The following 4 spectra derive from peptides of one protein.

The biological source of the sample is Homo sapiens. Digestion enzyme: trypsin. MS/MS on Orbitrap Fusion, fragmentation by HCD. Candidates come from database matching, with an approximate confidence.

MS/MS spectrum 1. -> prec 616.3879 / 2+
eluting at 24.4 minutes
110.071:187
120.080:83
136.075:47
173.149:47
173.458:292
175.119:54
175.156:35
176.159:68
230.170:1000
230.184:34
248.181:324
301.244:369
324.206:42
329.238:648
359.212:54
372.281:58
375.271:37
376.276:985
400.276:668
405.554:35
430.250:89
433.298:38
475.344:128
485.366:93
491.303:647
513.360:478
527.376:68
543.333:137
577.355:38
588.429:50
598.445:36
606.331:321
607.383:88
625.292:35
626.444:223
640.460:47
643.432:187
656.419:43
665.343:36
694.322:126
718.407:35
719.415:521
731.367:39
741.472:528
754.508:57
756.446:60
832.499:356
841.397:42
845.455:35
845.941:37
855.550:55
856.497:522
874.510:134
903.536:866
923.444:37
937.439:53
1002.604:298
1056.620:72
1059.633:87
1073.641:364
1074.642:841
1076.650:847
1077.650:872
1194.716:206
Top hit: [TMT6plex]-VAILDDK[TMT6plex]
Estimated confidence: almost certain
What each peak is: whole tag at 230.170; a1 at 301.244; b1 at 329.238; a2 at 372.281; y1 at 376.276; b2 at 400.276; a3 at 485.366; y2 at 491.303; b3 at 513.360; a4 at 598.445; y3 at 606.331; p-H2O++ at 607.383; b4 at 626.444; y4 at 719.415; b5 at 741.472; y5 at 832.499; b6 at 856.497; y6 at 903.536

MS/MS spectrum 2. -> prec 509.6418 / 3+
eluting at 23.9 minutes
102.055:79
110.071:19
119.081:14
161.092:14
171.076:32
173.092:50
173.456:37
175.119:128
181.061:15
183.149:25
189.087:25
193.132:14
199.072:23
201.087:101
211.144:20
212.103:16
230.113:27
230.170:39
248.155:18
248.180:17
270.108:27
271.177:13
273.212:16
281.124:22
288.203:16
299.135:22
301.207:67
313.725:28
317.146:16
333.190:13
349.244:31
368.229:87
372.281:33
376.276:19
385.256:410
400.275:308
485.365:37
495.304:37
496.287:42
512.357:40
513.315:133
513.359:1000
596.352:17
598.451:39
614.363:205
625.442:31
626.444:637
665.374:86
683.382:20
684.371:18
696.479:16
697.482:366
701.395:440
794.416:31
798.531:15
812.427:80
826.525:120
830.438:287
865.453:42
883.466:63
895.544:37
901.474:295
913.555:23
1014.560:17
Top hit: [TMT6plex]-AVLIAESTQPIR
Estimated confidence: almost certain
What each peak is: immonium E at 102.055; int ST-CO at 161.092; int ST-H2O at 171.076; int AE-CO at 173.092; y1 at 175.119; int PI-CO at 183.149; int ST at 189.087; y3++ at 193.132; int AE at 201.087; int PI at 211.144; int TQ-H2O at 212.103; int TQ at 230.113; whole tag at 230.170; y2-NH3 at 271.177; a1 at 273.212; y2 at 288.203; int STQ-H2O at 299.135; b1 at 301.207; int STQ at 317.146; y3-NH3 at 368.229; a2 at 372.281; y3 at 385.256; b2 at 400.275; a3 at 485.365; y4-H2O at 495.304; y4-NH3 at 496.287; y4 at 513.315; b3 at 513.359; y5-H2O at 596.352; a4 at 598.451; y5 at 614.363; b4 at 626.444; y6-H2O at 683.382; y6-NH3 at 684.371; b5 at 697.482; y6 at 701.395; a6 at 798.531; y7-H2O at 812.427; b6 at 826.525; y7 at 830.438; y8-H2O at 883.466; b7-H2O at 895.544; y8 at 901.474; b7 at 913.555; y9 at 1014.560

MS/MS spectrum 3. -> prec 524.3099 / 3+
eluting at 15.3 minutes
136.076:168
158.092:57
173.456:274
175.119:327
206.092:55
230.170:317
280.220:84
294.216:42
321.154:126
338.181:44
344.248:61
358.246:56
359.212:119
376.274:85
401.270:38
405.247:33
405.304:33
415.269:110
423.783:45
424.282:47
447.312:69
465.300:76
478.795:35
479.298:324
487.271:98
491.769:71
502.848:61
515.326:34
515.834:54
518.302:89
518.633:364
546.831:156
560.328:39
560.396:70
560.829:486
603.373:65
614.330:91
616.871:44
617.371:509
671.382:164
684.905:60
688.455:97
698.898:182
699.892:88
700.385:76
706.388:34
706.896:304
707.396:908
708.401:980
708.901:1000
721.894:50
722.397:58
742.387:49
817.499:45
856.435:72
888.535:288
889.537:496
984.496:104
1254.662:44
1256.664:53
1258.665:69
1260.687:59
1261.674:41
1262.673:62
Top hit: [TMT6plex]-K[TMT6plex]QNQYIYR
Estimated confidence: almost certain
What each peak is: immonium Y at 136.076; y1-NH3 at 158.092; y1 at 175.119; whole tag at 230.170; b1++ at 294.216; y2-NH3 at 321.154; y2 at 338.181; b2++ at 358.246; b3++ at 415.269; b4++ at 479.298; p-H2O+++ at 518.302; p-NH3+++ at 518.633; b5++ at 560.829; y4 at 614.330; b6++ at 617.371; b7++ at 698.898; y5 at 742.387; y6 at 856.435; y7 at 984.496

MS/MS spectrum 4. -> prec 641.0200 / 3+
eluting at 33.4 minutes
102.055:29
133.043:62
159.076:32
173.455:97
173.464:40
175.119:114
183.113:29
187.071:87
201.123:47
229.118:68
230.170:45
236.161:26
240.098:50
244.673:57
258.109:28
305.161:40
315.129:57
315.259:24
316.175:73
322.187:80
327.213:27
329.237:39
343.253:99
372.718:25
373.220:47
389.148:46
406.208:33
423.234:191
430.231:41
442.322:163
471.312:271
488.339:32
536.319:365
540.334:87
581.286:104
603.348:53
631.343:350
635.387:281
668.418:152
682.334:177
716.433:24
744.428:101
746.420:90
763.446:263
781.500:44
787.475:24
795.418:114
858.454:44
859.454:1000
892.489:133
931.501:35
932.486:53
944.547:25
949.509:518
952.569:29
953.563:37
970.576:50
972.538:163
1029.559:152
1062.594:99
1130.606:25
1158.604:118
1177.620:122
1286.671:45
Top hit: [TMT6plex]-IQC[Carbamidomethyl]LDLGEQVLTFR
Estimated confidence: almost certain
What each peak is: immonium E at 102.055; immonium C(cam) at 133.043; int GE-CO at 159.076; y1 at 175.119; int GE at 187.071; int LD-CO at 201.123; int LD at 229.118; whole tag at 230.170; int EQ-H2O at 240.098; int EQ at 258.109; y2-NH3 at 305.161; int GEQ at 315.129; a1 at 315.259; y2 at 322.187; b1 at 343.253; y6-H2O++ at 373.220; int C[Carbamidomethyl]LD at 389.148; y3-NH3 at 406.208; y3 at 423.234; b2 at 471.312; y4 at 536.319; a3 at 603.348; b3 at 631.343; y5 at 635.387; a4 at 716.433; b4 at 744.428; y6-NH3 at 746.420; y6 at 763.446; b5 at 859.454; y7 at 892.489; y8-H2O at 931.501; y8-NH3 at 932.486; a6 at 944.547; y8 at 949.509; b6 at 972.538; b7 at 1029.559; y9 at 1062.594; a8 at 1130.606; b8 at 1158.604; y10 at 1177.620; b9 at 1286.671

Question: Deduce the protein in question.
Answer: Nuclear pore membrane glycoprotein 210-like (NUP210L, Q5VU65).